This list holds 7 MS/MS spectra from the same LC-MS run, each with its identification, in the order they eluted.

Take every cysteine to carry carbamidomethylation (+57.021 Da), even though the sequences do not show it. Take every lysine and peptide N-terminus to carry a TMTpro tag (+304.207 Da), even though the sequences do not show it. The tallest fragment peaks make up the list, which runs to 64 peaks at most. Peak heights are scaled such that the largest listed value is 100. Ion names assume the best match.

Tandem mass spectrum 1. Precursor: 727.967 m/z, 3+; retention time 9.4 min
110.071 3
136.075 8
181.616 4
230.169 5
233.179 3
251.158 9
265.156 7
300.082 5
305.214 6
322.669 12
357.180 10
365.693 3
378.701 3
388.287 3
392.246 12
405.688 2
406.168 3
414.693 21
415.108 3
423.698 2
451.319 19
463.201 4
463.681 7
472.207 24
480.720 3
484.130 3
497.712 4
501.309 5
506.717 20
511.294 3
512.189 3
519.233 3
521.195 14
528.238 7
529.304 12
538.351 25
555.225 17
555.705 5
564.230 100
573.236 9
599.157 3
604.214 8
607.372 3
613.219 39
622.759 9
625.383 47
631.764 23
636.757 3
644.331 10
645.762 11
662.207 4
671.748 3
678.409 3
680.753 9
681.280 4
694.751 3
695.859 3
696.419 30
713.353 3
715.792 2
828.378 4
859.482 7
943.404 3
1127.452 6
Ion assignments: 110.071 is imm. H | 136.075 is imm. Y | 265.156 is b2^2+ | 305.214 is tag ion | 322.669 is b3^2+ | 357.180 is b4-H3PO4^2+ | 392.246 is b1 | 406.168 is b4^2+ | 414.693 is b5-H3PO4^2+ | 451.319 is y1 | 463.681 is b5^2+ | 472.207 is b6-H3PO4^2+ | 501.309 is a2 | 511.294 is b2-H2O | 512.189 is b6-H2O^2+ | 521.195 is b6^2+ | 529.304 is b2 | 538.351 is y2 | 555.705 is b7-H3PO4^2+ | 607.372 is y3-H2O | 613.219 is b8-H3PO4^2+ | 625.383 is y3 | 644.331 is b3 | 662.207 is b8^2+ | 678.409 is y4-H2O | 694.751 is b9-H3PO4^2+ | 696.419 is y4 | 713.353 is b4-H3PO4 | 828.378 is b5-H3PO4 | 859.482 is y5 | 943.404 is b6-H3PO4
Candidate: SHDS(+79.97)DDS(+79.97)DYASSK
P(correct): 99%

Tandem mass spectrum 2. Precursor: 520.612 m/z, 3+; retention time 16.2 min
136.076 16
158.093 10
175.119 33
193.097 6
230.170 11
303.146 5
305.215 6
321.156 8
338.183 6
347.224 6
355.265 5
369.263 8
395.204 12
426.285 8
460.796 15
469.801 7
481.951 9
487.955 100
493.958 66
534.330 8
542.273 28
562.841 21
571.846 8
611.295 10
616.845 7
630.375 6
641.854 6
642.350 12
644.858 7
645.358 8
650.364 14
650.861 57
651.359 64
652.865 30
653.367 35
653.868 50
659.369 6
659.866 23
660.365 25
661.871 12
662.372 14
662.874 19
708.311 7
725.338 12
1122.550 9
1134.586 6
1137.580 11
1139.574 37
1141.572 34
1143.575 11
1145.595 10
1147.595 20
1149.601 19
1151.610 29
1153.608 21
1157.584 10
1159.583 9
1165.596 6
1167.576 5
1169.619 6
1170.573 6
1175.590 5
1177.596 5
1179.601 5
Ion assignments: 136.076 is imm. Y | 158.093 is y1-NH3 | 175.119 is y1 | 305.215 is tag ion | 321.156 is y2-NH3 | 338.183 is y2 | 369.263 is b1^2+ | 395.204 is y3 | 426.285 is b2^2+ | 460.796 is b3-H3PO4^2+ | 487.955 is parent-H3PO4^3+ | 534.330 is b4-H3PO4^2+ | 542.273 is y4 | 562.841 is b5-H3PO4^2+ | 611.295 is y5-H3PO4 | 725.338 is y6-H3PO4
Candidate: KNS(+79.97)FGYR
P(correct): 99%

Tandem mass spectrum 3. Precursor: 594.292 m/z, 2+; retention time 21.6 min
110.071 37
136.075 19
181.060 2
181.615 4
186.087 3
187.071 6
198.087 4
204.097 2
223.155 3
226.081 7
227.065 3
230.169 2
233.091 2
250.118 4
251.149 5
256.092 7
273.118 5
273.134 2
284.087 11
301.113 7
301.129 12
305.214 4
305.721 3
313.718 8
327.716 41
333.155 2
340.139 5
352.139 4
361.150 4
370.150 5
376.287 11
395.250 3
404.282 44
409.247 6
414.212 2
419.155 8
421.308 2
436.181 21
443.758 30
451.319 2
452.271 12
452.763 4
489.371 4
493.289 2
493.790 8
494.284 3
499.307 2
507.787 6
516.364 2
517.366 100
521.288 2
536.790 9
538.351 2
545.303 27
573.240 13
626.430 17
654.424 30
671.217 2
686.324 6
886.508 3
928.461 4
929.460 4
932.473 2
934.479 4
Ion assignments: 110.071 is imm. H | 136.075 is imm. Y | 186.087 is y2-H2O | 187.071 is y2-NH3 | 204.097 is y2 | 223.155 is int. LH-CO | 251.149 is int. LH | 273.118 is y3-H3PO4 | 273.134 is int. HY-CO | 301.129 is int. HY | 305.214 is tag ion | 376.287 is a1 | 404.282 is b1 | 409.247 is b4^2+ | 414.212 is int. LHY | 436.181 is y4-H3PO4 | 443.758 is b5-H3PO4^2+ | 489.371 is a2 | 507.787 is b6-H3PO4^2+ | 517.366 is b2 | 545.303 is parent-H3PO4^2+ | 573.240 is y5-H3PO4 | 626.430 is a3 | 654.424 is b3 | 671.217 is y5 | 686.324 is y6-H3PO4 | 886.508 is b5-H3PO4
Candidate: VLHYS(+79.97)QG
P(correct): 99%

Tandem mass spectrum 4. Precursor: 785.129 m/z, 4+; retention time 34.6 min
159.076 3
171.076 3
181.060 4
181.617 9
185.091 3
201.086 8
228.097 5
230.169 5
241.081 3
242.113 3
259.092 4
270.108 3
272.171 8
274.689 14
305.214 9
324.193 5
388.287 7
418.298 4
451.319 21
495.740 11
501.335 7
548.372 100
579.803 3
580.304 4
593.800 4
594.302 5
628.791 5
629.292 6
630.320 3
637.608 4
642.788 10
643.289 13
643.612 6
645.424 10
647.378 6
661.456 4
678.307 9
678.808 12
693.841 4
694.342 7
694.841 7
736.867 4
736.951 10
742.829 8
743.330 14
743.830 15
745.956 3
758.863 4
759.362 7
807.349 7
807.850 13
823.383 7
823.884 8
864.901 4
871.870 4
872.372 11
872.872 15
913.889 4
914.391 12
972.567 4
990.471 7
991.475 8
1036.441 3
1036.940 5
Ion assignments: 159.076 is int. TG | 201.086 is int. AE | 241.081 is int. EE-H2O | 259.092 is int. EE | 274.689 is y2^2+ | 305.214 is tag ion | 324.193 is b3^2+ | 451.319 is y1 | 495.740 is b6-H3PO4^2+ | 548.372 is y2 | 593.800 is b8-H3PO4^2+ | 594.302 is b8-H3PO4^2+ isotope | 642.788 is b8^2+ | 643.289 is b8^2+ isotope | 647.378 is b3 | 661.456 is y3 | 678.307 is b9^2+ | 678.808 is b9^2+ isotope | 693.841 is b10-H3PO4^2+ | 694.342 is b10-H3PO4^2+ isotope | 694.841 is b10-H3PO4^2+ 2nd isotope | 742.829 is b10^2+ | 743.330 is b10^2+ isotope | 743.830 is b10^2+ 2nd isotope | 807.349 is b11^2+ | 807.850 is b11^2+ isotope | 871.870 is b12^2+ | 913.889 is b13-NH3^2+ | 990.471 is b6-H3PO4 | 991.475 is b6-H3PO4 isotope
Candidate: RADNCS(+79.97)PVAEEETTGSAESTLPK
P(correct): 90%

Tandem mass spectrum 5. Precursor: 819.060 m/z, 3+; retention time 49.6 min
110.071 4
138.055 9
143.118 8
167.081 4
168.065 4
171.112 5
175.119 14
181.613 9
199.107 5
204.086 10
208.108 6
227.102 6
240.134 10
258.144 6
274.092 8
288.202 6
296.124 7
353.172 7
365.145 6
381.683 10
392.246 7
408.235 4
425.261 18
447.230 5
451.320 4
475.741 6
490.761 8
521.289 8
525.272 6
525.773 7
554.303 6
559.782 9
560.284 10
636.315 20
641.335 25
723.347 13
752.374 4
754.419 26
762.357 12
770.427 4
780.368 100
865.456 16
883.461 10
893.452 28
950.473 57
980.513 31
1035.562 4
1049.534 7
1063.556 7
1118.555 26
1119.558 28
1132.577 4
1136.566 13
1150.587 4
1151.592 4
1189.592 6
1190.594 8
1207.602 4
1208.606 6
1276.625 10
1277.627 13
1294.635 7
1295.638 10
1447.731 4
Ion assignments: 110.071 is imm. H | 143.118 is int. GI-CO | 171.112 is int. GI | 175.119 is y1 | 199.107 is int. PE-CO | 227.102 is int. PE | 240.134 is int. SGI-H2O | 258.144 is int. SGI | 288.202 is y2 | 392.246 is b1 | 408.235 is y3-NH3 | 425.261 is y3 | 490.761 is y8^2+ | 521.289 is b2 | 525.272 is y9-H3PO4^2+ | 525.773 is y9-H3PO4^2+ isotope | 554.303 is y4 | 636.315 is b3 | 641.335 is y5 | 723.347 is b4 | 752.374 is a5 | 754.419 is y6 | 762.357 is b5-H2O | 780.368 is b5 | 865.456 is y7-H2O | 883.461 is y7 | 893.452 is b6 | 950.473 is b7 | 980.513 is y8 | 1035.562 is a8 | 1049.534 is y9-H3PO4 | 1063.556 is b8 | 1132.577 is b9-H2O | 1136.566 is y10-H3PO4 | 1150.587 is b9 | 1151.592 is b9 isotope | 1207.602 is y11-H3PO4 | 1208.606 is y11-H3PO4 isotope | 1294.635 is y12-H3PO4 | 1295.638 is y12-H3PO4 isotope
Candidate: SEDSGIGLSASS(+79.97)PELSEHLR
P(correct): 99%

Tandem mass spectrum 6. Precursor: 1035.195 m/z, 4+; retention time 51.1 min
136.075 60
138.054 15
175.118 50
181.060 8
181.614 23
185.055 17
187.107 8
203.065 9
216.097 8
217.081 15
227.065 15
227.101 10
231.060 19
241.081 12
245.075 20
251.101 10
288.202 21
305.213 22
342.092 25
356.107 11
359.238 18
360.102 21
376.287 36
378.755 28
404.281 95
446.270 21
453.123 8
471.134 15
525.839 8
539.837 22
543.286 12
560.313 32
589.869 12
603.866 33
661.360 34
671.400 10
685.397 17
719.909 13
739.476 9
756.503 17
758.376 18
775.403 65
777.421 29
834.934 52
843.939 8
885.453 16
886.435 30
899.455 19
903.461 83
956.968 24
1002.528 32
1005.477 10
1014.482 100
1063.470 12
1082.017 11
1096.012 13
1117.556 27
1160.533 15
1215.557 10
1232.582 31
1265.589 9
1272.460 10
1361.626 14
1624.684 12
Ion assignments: 136.075 is imm. Y | 175.118 is y1 | 203.065 is int. DD-CO | 216.097 is int. NT | 217.081 is int. DE-CO | 227.065 is int. DE-H2O | 231.060 is int. DD | 245.075 is int. DE | 288.202 is y2 | 305.213 is tag ion | 342.092 is int. DDE-H2O | 359.238 is y3 | 360.102 is int. DDE | 376.287 is a1 | 378.755 is b4^2+ | 404.281 is b1 | 446.270 is y4 | 539.837 is b7^2+ | 543.286 is y5-NH3 | 560.313 is y5 | 603.866 is b8^2+ | 661.360 is y6 | 685.397 is b9^2+ | 719.909 is b10-H3PO4^2+ | 739.476 is b4-NH3 | 756.503 is b4 | 758.376 is y7-NH3 | 775.403 is y7 | 777.421 is b11-H3PO4^2+ | 834.934 is b12-H3PO4^2+ | 885.453 is y8-H2O | 886.435 is y8-NH3 | 899.455 is b13-H3PO4^2+ | 903.461 is y8 | 956.968 is b14-H3PO4^2+ | 1002.528 is y9 | 1014.482 is b15-H3PO4^2+ | 1063.470 is b15^2+ | 1096.012 is b16-H3PO4^2+ | 1117.556 is y10 | 1160.533 is b17-H3PO4^2+ | 1215.557 is y11-NH3 | 1232.582 is y11 | 1361.626 is y12
Candidate: VPVRPPQQYS(+79.97)DDEDDYEDDEEDDVQNTNSALR
P(correct): 99%

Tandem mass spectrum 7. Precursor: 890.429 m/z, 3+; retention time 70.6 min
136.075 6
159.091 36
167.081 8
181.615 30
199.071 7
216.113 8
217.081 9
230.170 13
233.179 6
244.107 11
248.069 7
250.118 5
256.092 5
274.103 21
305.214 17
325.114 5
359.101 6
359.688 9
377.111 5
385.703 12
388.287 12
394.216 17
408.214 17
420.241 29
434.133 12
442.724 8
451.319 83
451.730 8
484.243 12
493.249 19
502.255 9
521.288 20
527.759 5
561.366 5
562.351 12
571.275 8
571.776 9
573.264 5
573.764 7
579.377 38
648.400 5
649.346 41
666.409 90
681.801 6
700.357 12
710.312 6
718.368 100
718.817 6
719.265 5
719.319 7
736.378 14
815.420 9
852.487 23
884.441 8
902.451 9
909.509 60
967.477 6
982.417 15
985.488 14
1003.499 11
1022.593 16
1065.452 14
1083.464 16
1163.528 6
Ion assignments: 159.091 is imm. W | 199.071 is int. SE-H2O | 216.113 is int. GW-CO | 217.081 is int. SE | 244.107 is int. GW | 248.069 is int. CS | 256.092 is int. SEG-H2O | 274.103 is int. SEG | 305.214 is tag ion | 359.101 is int. CSE-H2O | 377.111 is int. CSE | 420.241 is b1 | 434.133 is int. CSEG | 451.319 is y1 | 521.288 is b2 | 561.366 is y2-H2O | 562.351 is y2-NH3 | 579.377 is y2 | 648.400 is y3-H2O | 649.346 is b3 | 666.409 is y3 | 718.368 is b4-H3PO4 | 815.420 is b5-H3PO4 | 852.487 is y4 | 902.451 is b6-H3PO4 | 909.509 is y5 | 982.417 is b6-H2O | 1003.499 is b7-H3PO4 | 1022.593 is y6 | 1083.464 is b7-H2O | 1163.528 is b8-H3PO4
Candidate: DTQS(+79.97)PSTCSEGLLGWSQK
P(correct): 98%

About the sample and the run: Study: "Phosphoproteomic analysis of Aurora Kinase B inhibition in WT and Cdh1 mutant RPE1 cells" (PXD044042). The sample material stems from Homo sapiens. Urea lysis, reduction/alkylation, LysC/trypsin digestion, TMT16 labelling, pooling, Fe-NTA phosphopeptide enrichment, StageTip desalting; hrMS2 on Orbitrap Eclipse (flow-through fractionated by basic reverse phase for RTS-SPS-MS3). Recorded for this sample: strain: RPE1; material: cells; tmt mix: wild type and Cdh1 mutant, barasertib and untreated. Proteins were cut into peptides with trypsin. Spectra were acquired by HCD fragmentation; the instrument was Orbitrap Eclipse.